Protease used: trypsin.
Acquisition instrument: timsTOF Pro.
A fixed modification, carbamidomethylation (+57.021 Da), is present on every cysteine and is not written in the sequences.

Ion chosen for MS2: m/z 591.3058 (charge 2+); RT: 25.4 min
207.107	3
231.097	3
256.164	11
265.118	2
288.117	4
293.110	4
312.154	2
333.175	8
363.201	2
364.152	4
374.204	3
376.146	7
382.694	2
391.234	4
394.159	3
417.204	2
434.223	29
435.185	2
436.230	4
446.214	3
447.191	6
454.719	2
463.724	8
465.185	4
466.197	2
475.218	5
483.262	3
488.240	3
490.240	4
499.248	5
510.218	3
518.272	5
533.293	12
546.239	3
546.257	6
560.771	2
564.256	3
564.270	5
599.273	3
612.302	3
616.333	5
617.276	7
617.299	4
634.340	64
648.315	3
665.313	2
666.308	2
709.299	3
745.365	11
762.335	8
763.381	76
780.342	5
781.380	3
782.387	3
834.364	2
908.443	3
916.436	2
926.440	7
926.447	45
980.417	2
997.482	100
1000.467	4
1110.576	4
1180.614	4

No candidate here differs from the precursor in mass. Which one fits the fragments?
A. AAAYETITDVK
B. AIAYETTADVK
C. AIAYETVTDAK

Best fit: C

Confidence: 99%
Matched peaks: 231.10 -> internal ET, 256.16 -> b3, 288.12 -> internal TDA, 333.18 -> y3, 364.15 -> internal AYE, 394.16 -> internal YET, 434.22 -> y4, 454.72 -> y8-H2O^2, 463.72 -> y8^2, 490.24 -> y9-H2O^2, 499.25 -> y9^2, 533.29 -> y5, 616.33 -> y6-H2O, 634.34 -> y6, 745.37 -> y7-H2O, 763.38 -> y7, 908.44 -> y8-H2O, 926.45 -> y8, 997.48 -> y9, 1110.58 -> y10